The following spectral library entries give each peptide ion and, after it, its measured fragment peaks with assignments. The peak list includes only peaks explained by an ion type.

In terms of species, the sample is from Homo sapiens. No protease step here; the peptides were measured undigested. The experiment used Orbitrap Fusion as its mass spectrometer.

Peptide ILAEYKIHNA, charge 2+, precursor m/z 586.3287
pk 86.096 6 [imm. L/I]
pk 110.071 1 [imm. H]
pk 136.076 1 [imm. Y]
pk 199.180 5 [a2+]
pk 227.176 2 [b2+]
pk 341.157 2 [y3+]
pk 473.244 1 [y8++]
pk 529.787 2 [y9++]
pk 745.400 2 [y6+]
pk 874.441 2 [y7+]
pk 945.480 8 [y8+]
pk 1058.564 1 [y9+]
pk 1082.605 2 [b9+]
pk 1171.650 100 [parent+]
P(correct): 99%

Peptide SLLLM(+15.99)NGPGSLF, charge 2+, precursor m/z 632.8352
pk 120.080 42 [imm. F]
pk 155.081 6 [int. GP]
pk 166.086 47 [y1+]
pk 173.128 37 [a2+]
pk 201.123 41 [b2+]
pk 227.177 6 [int. LL]
pk 261.127 5 [int. LM(+15.99)]
pk 279.170 27 [y2+]
pk 314.208 31 [b3+]
pk 427.291 14 [b4+]
pk 520.276 13 [y5+]
pk 574.328 18 [b5+]
pk 577.300 18 [y6+]
pk 624.326 3 [parent-NH3++]
pk 688.368 15 [b6+]
pk 691.341 33 [y7+]
pk 745.386 14 [b7+]
pk 838.374 52 [y8+]
pk 899.467 18 [b9+]
pk 951.462 34 [y9+]
pk 968.490 23 [b10-H2O+]
pk 969.478 16 [b10-NH3+]
pk 986.499 46 [b10+]
pk 1081.568 100 [b11-H2O+]
pk 1099.584 81 [b11+]
P(correct): 99%